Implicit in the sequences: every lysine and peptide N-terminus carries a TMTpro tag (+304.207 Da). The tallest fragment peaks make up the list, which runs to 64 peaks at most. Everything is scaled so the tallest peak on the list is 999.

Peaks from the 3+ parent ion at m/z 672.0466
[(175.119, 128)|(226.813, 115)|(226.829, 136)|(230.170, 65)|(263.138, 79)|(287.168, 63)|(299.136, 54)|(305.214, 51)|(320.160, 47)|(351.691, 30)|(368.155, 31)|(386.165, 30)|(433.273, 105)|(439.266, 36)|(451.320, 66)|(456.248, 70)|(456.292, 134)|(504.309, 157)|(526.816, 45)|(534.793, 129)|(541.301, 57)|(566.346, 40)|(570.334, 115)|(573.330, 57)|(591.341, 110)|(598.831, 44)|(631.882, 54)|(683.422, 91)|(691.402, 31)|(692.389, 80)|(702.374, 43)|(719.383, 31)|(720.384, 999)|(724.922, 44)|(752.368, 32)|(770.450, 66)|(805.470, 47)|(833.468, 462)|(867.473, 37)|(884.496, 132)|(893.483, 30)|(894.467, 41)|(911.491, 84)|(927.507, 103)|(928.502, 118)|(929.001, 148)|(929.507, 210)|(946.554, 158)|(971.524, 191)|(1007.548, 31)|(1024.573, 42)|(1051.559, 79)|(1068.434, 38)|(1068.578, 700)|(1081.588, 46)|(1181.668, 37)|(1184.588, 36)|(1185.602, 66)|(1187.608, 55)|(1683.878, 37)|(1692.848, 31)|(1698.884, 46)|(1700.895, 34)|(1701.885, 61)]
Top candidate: QASEILPSNSINPALR
Chance of being right: 99%
Elemental formula: C81[13C]7H149N23[15N]2O28; Calculated monoisotopic mass: 2013.1179 Da; Intensity explained: 64%; Backbone bonds with an ion: 13 of 15; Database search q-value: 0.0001; Protein: Uncharacterized protein (Bd3707, Q6MH51); Precursor neutral mass: 2013.118 Da
Peaks accounted for: y1 +R 175.119, y4 +PAL 456.292, y5 +N 570.334, y6 +I 683.422, y7 +S 770.450, y8 +N 884.496, y9 +S 971.524, y10 +P 1068.578, y10²⁺ 534.793, y11 +L 1181.668, b1 +Q 433.273, b2 +A 504.309, b3 +S 591.341, b4 +E 720.384, b5 +I 833.468, b6 +L 946.554, y4-NH3 439.266, y8-NH3 867.473, y10-NH3 1051.559, b3-H2O 573.330, b4-H2O 702.374, a4 692.389, a5 805.470, internal PSN 299.136, internal PSNS 386.165, tag ion 305.214

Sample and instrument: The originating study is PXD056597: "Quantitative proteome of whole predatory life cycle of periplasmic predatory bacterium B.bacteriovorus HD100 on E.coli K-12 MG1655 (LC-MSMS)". The biological source of the sample is Bdellovibrio bacteriovorus HD100. The sample: strain: HD100 and K-12 MG1655; material: cell pellet; genotype: wild type; medium: Ca/HEPES buffer. Proteolysis: trypsin. Mass spectrometer used: Orbitrap Fusion Lumos.